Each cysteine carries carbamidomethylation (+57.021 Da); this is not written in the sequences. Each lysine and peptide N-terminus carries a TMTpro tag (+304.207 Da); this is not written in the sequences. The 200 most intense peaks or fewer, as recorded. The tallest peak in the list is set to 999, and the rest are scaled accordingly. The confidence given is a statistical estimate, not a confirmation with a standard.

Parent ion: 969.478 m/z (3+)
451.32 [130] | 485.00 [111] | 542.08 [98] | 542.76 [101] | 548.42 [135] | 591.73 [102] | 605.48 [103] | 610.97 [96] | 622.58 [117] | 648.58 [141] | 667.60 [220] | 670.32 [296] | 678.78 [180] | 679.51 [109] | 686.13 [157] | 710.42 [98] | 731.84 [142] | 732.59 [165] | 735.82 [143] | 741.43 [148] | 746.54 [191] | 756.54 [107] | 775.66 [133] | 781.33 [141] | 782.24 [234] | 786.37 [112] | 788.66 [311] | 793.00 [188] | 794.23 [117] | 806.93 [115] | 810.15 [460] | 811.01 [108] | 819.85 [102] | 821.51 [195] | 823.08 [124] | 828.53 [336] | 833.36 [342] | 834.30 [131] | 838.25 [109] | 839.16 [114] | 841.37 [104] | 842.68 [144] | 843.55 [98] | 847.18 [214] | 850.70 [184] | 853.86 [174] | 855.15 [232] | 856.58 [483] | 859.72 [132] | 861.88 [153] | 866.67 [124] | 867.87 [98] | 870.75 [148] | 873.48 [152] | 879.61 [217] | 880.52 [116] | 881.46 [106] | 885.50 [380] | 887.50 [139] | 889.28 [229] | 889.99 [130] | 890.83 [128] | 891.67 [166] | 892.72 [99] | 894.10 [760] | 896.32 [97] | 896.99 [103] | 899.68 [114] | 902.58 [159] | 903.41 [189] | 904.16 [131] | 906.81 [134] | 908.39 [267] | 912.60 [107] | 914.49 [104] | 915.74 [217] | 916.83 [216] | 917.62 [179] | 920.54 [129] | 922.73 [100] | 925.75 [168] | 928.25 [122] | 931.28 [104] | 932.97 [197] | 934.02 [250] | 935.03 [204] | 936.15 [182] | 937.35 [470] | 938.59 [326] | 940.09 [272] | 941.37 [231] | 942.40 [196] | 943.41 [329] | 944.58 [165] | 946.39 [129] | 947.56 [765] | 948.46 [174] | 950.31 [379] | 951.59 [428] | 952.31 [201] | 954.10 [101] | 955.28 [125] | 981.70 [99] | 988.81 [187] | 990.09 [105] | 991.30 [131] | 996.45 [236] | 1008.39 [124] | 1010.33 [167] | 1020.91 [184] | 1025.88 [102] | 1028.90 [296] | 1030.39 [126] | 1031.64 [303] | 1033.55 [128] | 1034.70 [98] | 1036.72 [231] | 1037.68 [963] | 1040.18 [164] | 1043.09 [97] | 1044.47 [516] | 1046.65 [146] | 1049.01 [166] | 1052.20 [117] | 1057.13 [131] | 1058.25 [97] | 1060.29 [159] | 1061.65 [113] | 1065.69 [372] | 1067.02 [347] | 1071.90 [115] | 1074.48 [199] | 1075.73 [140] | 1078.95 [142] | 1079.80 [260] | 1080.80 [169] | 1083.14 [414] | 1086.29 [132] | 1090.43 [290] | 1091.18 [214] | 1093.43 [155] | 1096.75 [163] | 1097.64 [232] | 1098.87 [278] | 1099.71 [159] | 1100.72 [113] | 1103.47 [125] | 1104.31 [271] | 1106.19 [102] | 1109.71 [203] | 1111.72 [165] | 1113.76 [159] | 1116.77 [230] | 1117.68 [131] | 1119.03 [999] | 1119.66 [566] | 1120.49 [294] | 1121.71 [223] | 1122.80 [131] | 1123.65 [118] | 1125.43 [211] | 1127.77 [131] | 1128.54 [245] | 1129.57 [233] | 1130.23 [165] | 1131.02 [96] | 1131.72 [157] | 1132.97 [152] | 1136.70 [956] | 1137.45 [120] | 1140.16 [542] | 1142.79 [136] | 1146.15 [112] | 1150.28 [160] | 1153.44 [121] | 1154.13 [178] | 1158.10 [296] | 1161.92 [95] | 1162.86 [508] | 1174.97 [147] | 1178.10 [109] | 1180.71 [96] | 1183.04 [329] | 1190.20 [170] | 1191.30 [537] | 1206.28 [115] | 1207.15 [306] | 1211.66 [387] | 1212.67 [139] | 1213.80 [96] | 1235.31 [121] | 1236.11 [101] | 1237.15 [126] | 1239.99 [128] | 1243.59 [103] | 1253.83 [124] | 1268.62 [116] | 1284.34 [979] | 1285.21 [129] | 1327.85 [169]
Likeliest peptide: KEDDFLNNAMSSLYSGWSSF [confident, 99%]
Monoisotopic mass: 2905.4090 Da | Backbone bonds with an ion: 11 of 19 | Organism: Homo sapiens | Precursor neutral mass: 2905.412 Da | Peptide ends: one end was not made by the enzyme | Residues whose order the peaks leave open: K1-F5, L6-A9, S19-F20
Matched peaks: b14^2 = 1119.03, b17^2 = 1284.34, b13^2 = 1037.68, b10^2 = 894.10, b16^2 = 1191.30, b15^2 = 1162.86, b11^2 = 937.35, y7 = 833.36, b9^2 = 828.53, y6 = 670.32, b18^2 = 1327.85, y7+i = 834.30, y8 = 946.39, y9 = 1033.55, b5 = 1243.59, y9+i = 1034.70

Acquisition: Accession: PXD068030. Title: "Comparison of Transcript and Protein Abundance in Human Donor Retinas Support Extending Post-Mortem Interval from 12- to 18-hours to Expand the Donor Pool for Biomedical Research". organism=Homo sapiens. Sample conditions: material: retina (macular punch inferior to fovea); mixed in multiplex: post-mortem interval 12 h and 18 h, 7 donors; fraction: high pH fraction 33% acetonitrile. The proteins underwent trypsin digestion. Note that the data were acquired on Orbitrap Eclipse with CID fragmentation. Expect fragment mass errors of up to 0.5 m/z.